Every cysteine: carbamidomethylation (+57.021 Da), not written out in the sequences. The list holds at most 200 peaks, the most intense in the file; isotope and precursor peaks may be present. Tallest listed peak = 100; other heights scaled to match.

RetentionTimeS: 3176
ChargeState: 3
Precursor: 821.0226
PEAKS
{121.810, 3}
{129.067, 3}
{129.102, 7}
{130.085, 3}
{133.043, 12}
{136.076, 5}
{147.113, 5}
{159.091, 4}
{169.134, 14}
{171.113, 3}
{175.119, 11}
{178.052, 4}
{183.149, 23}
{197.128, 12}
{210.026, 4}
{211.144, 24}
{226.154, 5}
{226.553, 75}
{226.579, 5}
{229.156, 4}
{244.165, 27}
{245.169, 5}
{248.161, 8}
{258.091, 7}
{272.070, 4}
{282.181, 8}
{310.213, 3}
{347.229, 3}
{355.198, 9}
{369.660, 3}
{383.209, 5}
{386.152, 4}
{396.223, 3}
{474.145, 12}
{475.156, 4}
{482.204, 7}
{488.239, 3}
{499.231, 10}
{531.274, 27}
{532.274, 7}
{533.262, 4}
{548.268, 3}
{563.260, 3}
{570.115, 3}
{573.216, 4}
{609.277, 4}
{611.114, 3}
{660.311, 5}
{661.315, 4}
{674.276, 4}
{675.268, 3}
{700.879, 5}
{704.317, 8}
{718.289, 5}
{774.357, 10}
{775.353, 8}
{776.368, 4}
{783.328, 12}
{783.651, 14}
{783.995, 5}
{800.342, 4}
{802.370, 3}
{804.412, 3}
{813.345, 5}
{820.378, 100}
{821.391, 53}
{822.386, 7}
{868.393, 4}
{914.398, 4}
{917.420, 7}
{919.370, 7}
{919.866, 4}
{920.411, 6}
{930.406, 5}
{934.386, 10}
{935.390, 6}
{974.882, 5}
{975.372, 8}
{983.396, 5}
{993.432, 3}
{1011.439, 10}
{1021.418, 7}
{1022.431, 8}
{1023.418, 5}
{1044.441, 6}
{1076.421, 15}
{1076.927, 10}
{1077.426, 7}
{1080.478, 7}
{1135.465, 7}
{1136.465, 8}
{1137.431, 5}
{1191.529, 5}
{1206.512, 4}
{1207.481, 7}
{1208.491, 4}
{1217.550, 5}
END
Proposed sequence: IPVWQCQDCGHYNVSEDEPK (almost certain, 99%)
PTMs: only the fixed ones
Chemical formula: C105H153N29O36S2
Theoretical neutral mass: 2460.0474 Da
Explained intensity: 28%
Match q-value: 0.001
Protein: Valine--tRNA ligase (valS, H9UBI1)
Residues: 410-429
Order not fixed by the main ion series: C6-G10, N13-V14, S15-E16, D17-E18
Assigned peaks:
129.10 → y1-H2O
130.09 → y1-NH3
133.04 → imm. C(cam)
136.08 → imm. Y
147.11 → y1
159.09 → imm. W
183.15 → a2
211.14 → b2
226.15 → y2-H2O
244.17 → y2
245.17 → y2 iso1
310.21 → b3
355.20 → y3-H2O
383.21 → internal PVW
488.24 → y4
609.28 → y10++
704.32 → y6
783.33 → y19+++
914.40 → b15-NH3++
917.42 → y8
919.37 → y15++
919.87 → y15++ iso1
974.88 → y16-NH3++
983.40 → y16++
1076.42 → y17++
1076.93 → y17++ iso1
1077.43 → y17++ iso2
1080.48 → y9
1217.55 → y10

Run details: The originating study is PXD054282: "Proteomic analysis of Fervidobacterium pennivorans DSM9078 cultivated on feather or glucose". Sample species: Fervidobacterium pennivorans DSM 9078. Sample conditions: strain: DSM 9078; genome: CP003260. Protease: trypsin. Measured on Orbitrap Exploris 480.